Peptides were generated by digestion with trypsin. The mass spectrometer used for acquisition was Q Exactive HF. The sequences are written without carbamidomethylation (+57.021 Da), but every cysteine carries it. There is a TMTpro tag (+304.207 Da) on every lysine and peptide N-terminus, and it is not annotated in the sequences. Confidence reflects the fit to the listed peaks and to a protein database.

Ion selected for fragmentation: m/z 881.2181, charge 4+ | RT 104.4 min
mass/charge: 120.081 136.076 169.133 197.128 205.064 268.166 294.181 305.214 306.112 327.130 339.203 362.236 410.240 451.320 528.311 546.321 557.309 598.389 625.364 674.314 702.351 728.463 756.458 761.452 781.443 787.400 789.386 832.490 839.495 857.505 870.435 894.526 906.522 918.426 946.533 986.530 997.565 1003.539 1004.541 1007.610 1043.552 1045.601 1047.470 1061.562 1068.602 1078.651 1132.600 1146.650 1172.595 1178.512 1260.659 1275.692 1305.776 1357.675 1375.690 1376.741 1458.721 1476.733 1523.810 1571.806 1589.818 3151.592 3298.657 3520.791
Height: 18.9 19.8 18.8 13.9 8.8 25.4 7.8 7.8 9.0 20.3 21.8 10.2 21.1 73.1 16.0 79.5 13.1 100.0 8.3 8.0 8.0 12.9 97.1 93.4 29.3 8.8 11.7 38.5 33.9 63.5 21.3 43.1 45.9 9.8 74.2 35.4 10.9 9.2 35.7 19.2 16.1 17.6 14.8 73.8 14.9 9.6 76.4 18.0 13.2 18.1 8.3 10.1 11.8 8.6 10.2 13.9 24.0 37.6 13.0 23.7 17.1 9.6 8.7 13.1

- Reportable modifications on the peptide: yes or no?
  Yes, the peptide is modified: oxidation on M7.

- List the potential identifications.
  GPSPLTM[Oxidation]GAQDTLPVAAAFTETVNAYFK (prob. 0.99)

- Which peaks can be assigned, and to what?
  - 451.320: y1
- 598.389: y2
- 761.452: y3
- 832.490: y4
- 946.533: y5
- 1045.601: y6
- 1146.650: y7
- 1275.692: y8
- 1376.741: y9
- 1523.810: y10
- 362.236: b1
- 546.321: b3
- 756.458: b5
- 857.505: b6
- 1004.541: b7
- 1061.562: b8
- 1132.600: b9
- 1260.659: b10
- 1375.690: b11
- 1476.733: b12
- 1589.818: b13
- 528.311: b3-H2O
- 625.364: b4-H2O
- 839.495: b6-H2O
- 986.530: b7-H2O
- 997.565: b8-CH4SO
- 1043.552: b8-H2O
- 1068.602: b9-CH4SO
- 1357.675: b11-H2O
- 1458.721: b12-H2O
- 1571.806: b13-H2O
- 728.463: a5
- 169.133: int. PV-CO
- 197.128: int. PV
- 205.064: int. M[Oxidation]G
- 268.166: int. PVA
- 306.112: int. TM[Oxidation]G
- 339.203: int. PVAA
- 410.240: int. PVAAA
- 557.309: int. PVAAAF
- 120.081: immonium F
- 136.076: immonium Y
- 305.214: cleaved tag

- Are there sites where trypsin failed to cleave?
  No, none.